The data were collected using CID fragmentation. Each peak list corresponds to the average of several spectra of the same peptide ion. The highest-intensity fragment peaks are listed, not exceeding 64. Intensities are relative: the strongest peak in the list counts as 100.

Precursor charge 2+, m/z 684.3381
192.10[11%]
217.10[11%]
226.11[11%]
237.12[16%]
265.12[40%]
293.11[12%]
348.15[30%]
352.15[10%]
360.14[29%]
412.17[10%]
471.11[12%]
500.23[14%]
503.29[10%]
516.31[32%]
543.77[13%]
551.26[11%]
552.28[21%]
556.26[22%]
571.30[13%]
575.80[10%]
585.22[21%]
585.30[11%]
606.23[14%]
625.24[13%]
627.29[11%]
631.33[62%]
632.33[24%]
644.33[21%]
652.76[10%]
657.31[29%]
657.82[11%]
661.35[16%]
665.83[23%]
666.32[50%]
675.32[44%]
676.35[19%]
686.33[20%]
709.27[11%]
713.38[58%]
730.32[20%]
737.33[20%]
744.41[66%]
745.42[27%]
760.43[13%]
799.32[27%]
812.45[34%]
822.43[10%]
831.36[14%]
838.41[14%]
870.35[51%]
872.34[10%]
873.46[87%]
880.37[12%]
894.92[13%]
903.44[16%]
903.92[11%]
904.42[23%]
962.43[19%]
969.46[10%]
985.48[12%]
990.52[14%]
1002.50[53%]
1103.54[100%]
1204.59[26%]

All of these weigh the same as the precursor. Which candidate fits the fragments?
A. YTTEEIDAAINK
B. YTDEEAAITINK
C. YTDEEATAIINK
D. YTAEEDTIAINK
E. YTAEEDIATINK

YTTEEIDAAINK, listed as A.

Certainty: high, 99%
Peaks accounted for:
  1103.54 y10
  873.46 y8
  744.41 y7
  631.33 y6
  1002.50 y9
  675.32 precursor-H2O²⁺
  265.12 b2
  516.31 y5
  348.15 b3-H2O
  360.14 int TEE
  745.42 y7+i
  1204.59 y11
  632.33 y6+i
  552.28 y10²⁺
  737.33 b6
  237.12 a2
  606.23 b5-H2O
  543.77 y10-NH3²⁺
  985.48 y9-NH3